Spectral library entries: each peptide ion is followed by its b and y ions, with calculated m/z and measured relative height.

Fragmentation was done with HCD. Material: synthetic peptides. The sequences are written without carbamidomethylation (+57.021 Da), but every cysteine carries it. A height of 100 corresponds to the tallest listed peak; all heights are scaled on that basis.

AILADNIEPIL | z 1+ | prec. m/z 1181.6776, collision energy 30
185.128 55 b2
245.186 32 y2
298.213 80 b3
342.239 82 y3
369.250 30 b4
471.281 23 y4
484.277 44 b5
598.320 96 b6
711.404 100 b7
840.446 31 b8
1050.583 12 b10

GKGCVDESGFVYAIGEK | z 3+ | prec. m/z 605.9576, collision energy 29
147.113 6 y1
186.124 4 b2
276.155 2 y2
333.177 22 y3
340.684 6 y6++
390.219 6 y7++
403.176 3 b4
445.687 2 b9++
446.261 21 y4
463.753 1 y8++
502.244 5 b5
517.298 37 y5
519.221 2 b10++
568.756 1 b11++
600.301 2 y11++
617.271 9 b6
680.361 100 y6
746.314 7 b7
779.430 46 y7
833.346 4 b8
890.367 23 b9
926.498 8 y8
983.520 10 y9
1037.436 28 b10
1070.552 4 y10
1136.504 8 b11

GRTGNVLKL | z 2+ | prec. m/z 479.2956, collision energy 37
132.102 3 y1
214.130 4 b2
243.625 1 b5++
260.197 28 y2
293.159 2 b6++
315.178 1 b3
372.199 3 b4
373.281 1 y3
486.242 66 b5
585.310 100 b6
698.394 51 b7
826.489 5 b8

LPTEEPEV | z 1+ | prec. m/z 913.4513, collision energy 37
118.086 2 y1
211.144 48 b2
247.129 15 y2
312.192 37 b3
344.182 100 y3
441.234 50 b4
473.224 4 y4
570.277 25 b5
796.372 2 b7
800.367 4 y7

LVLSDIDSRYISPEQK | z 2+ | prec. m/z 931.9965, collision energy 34
147.113 31 y1
213.160 100 b2
275.171 24 y2
501.267 59 y4
528.303 14 b5
588.299 38 y5
769.378 14 y13++
825.920 28 y14++
1107.579 38 y9
1222.606 24 y10
1275.694 24 b11
1362.726 38 b12
1450.717 14 y12
1537.749 28 y13
1588.822 21 b14
1650.833 34 y14

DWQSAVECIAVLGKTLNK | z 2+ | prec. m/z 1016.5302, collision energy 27
147.113 10 y1
261.156 44 y2
302.114 38 b2
374.240 11 y3
430.172 38 b3
475.287 45 y4
517.204 29 b4
588.241 36 b5
603.382 9 y5
660.404 97 y6
687.310 71 b6
722.913 14 y13++
773.488 86 y7
801.948 46 y15++
816.352 26 b7
865.977 64 y16++
872.556 56 y8
943.594 65 y9
959.017 80 y17++
976.383 8 b8
1056.678 37 y10
1089.467 26 b9
1160.504 31 b10
1216.708 60 y11
1259.573 37 b11
1345.751 100 y12
1444.819 67 y13
1515.856 11 y14
1602.888 13 y15

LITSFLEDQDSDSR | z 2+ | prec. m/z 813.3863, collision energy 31
175.119 7 y1
227.175 57 b2
262.151 67 y2
328.223 15 b3
377.178 4 y3
415.255 4 b4
464.210 29 y4
532.728 2 y9++
562.324 10 b5
579.237 17 y5
606.262 4 y10++
700.302 1 y12++
707.295 44 y6
822.322 59 y7
951.365 99 y8
1064.449 100 y9
1211.517 38 y10
1298.550 41 y11
1399.597 74 y12
1512.681 1 y13

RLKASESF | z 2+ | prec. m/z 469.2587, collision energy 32
166.086 100 y1
253.118 90 y2
270.192 16 b2
343.203 19 b6++
386.719 46 b7++
398.287 12 b3
469.325 22 b4
556.357 23 b5
685.399 83 b6
772.431 28 b7